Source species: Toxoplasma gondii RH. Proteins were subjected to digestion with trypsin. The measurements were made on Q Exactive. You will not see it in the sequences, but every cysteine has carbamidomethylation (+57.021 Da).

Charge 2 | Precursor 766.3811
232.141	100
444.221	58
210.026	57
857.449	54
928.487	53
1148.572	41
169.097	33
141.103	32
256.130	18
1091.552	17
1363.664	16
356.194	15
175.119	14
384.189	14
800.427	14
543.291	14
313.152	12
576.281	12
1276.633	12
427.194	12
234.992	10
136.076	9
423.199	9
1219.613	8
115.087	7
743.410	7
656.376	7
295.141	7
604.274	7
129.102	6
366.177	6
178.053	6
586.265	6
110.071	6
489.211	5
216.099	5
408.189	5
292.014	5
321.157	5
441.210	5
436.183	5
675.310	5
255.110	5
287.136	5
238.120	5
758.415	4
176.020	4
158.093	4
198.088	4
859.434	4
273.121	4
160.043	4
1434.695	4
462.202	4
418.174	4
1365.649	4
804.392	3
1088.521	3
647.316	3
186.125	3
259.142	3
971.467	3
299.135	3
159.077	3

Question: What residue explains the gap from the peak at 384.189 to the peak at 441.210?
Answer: Subtraction gives 57.021, which matches the residue mass of glycine (G) (57.021).

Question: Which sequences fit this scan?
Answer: PASGAGYAGGSIVPDGR
How sure: 0.99

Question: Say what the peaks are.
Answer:
136.076,Imm-Y
141.103,a(2)
158.093,y(1)-NH3
159.077,internal AS
169.097,b(2)
175.119,y(1)
198.088,internal ASG-H2O
216.099,internal ASG
232.141,y(2)
238.120,b(3)-H2O
256.130,b(3)
273.121,internal SGAG
287.136,internal ASGA
295.141,b(4)-H2O
313.152,b(4)
356.194,a(5)
366.177,b(5)-H2O
384.189,b(5)
423.199,b(6)-H2O
427.194,y(4)-NH3
441.210,b(6)
444.221,y(4)
543.291,y(5)
576.281,a(7)
586.265,b(7)-H2O
604.274,b(7)
647.316,a(8)
656.376,y(6)
675.310,b(8)
743.410,y(7)
800.427,y(8)
857.449,y(9)
928.487,y(10)
971.467,b(12)-H2O
1091.552,y(11)
1148.572,y(12)
1219.613,y(13)
1276.633,y(14)
1363.664,y(15)
1434.695,y(16)

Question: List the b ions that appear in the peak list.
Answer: b2, b3, b4, b5, b6, b7 and b8.

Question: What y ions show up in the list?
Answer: y1, y2, y4, y5, y6, y7, y8, y9, y10, y11, y12, y13, y14, y15 and y16.

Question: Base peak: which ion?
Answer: m/z 232.141 is identified as y(2), representing the last 2 residues (GR), charge 1+.

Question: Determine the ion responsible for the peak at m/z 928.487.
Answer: m/z 928.487 is assigned as y(10), that is, the last 10 residues (AGGSIVPDGR), charge 1+.